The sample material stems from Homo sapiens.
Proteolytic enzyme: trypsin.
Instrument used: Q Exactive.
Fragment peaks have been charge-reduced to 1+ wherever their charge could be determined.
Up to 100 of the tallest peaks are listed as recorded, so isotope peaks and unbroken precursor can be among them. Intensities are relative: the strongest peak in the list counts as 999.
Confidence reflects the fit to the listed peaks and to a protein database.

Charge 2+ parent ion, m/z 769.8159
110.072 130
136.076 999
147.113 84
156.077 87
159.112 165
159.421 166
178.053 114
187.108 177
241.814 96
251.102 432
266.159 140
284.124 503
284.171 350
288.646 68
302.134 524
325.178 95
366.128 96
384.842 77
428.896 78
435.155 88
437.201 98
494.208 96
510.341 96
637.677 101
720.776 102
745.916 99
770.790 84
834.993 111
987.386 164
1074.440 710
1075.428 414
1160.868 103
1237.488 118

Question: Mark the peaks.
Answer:
y1 +K: 147.113
y2 +H: 284.171
y8: 987.386
y8 2+: 494.208
y9 +S: 1074.440
y10 +Y: 1237.488
b2 +VS: 187.108
b3 +D: 302.134
y2-H2O: 266.159
b3-H2O: 284.124
a2: 159.112
int(YS): 251.102
int(SDY): 366.128
imm(H): 110.072
imm(Y): 136.076

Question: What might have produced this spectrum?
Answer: VSDYSDDDTQEHK - 99%

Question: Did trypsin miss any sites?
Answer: No missed sites.

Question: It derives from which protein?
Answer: V-set and transmembrane domain-containing protein 2B (VSTM2B, A6NLU5), residues 129 to 141.